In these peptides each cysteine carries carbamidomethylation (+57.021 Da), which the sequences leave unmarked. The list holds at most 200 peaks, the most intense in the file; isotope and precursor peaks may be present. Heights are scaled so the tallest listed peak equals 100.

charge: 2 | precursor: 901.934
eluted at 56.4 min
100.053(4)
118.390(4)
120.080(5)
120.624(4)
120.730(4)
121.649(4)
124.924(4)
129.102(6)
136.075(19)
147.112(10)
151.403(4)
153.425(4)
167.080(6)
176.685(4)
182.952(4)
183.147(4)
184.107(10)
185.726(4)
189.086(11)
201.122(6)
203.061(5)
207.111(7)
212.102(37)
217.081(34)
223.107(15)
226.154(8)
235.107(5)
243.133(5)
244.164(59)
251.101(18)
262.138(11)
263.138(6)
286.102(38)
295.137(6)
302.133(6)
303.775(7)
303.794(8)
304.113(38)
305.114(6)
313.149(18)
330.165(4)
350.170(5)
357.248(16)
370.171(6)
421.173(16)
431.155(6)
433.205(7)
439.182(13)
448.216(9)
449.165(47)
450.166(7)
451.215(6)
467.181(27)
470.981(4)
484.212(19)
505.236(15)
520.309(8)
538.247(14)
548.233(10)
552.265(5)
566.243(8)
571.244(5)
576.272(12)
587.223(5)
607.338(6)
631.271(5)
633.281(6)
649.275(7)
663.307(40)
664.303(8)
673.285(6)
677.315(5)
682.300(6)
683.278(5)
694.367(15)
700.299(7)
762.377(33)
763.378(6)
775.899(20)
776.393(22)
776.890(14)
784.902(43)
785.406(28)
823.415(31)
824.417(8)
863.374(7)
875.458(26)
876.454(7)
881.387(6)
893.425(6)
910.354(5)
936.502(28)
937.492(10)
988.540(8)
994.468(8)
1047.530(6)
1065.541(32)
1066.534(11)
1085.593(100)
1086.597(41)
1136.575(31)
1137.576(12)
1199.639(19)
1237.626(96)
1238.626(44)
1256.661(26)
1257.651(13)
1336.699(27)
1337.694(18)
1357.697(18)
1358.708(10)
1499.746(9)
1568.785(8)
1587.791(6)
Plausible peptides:
* SDSYITAEIESSYLPK	near certain, 99%
Mods: none; Chemical formula: C80H123N17O30; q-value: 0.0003; Protein: LOW QUALITY PROTEIN: scavenger receptor cysteine-rich domain superfamily protein-like (LOC116287676, A0A6P8H440); Residues: 1250-1265; Order taken from the database: S1-I5
Fragment assignments: 129.102 is y_1-H2O; 136.075 is imm. Y; 147.112 is y_1; 226.154 is y_2-H2O; 244.164 is y_2; 286.102 is int(ESS-H2O); 302.133 is int(TAE); 304.113 is int(ESS); 305.114 is int(ESS) M+1; 330.165 is int(IES); 357.248 is y_3; 451.215 is int(SSYL); 520.309 is y_4; 538.247 is a_5; 548.233 is b_5-H2O; 566.243 is b_5; 607.338 is y_5; 649.275 is b_6-H2O; 694.367 is y_6; 823.415 is y_7; 824.417 is y_7 M+1; 893.425 is precursor-NH3++; 936.502 is y_8; 1047.530 is y_9-H2O; 1065.541 is y_9; 1136.575 is y_10; 1137.576 is y_10 M+1; 1237.626 is y_11; 1238.626 is y_11 M+1
Looks chimeric with: FSPNTGNPIIVSAGWDK [z=2] - 235.107 is b_2; 262.138 is y_2; 448.216 is y_3; 505.236 is y_4; 576.272 is y_5; 663.307 is y_6; 762.377 is y_7; 875.458 is y_8; 988.540 is y_9; 1085.593 is y_10; 1199.639 is y_11; 1256.661 is y_12; 1357.697 is y_13

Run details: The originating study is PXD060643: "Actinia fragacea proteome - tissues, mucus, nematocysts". The sample is from Actinia fragacea. Digestion enzyme: trypsin. Instrument and fragmentation method: Q Exactive HF, HCD.